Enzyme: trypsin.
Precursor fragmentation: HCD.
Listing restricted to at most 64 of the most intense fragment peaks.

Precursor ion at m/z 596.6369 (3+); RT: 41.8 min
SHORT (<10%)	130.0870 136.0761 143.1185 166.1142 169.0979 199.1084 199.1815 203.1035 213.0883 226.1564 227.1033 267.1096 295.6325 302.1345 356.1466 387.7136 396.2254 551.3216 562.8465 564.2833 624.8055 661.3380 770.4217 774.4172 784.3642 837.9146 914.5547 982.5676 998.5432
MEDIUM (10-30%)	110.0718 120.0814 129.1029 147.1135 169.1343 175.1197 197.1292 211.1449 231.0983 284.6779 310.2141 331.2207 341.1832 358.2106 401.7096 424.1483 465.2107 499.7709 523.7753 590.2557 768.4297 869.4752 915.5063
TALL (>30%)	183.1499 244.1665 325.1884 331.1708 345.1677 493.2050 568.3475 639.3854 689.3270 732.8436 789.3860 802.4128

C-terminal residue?
Arginine, i.e. R.

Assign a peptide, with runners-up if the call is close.
LPLSESDMQVELDRR
Certainty: near certain, 99%

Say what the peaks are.
166.11 is y2^2; 175.12 is y1; 183.15 is a2; 211.14 is b2; 331.22 is y2; 523.78 is y8^2; 624.81 is y10^2; 689.33 is y11^2; 732.84 is y12^2; 770.42 is y6-NH3; 789.39 is y13^2; 837.91 is y14^2; 915.51 is y7

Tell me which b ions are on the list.
b2.

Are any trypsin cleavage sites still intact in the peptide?
The number of missed sites is 1: after R14.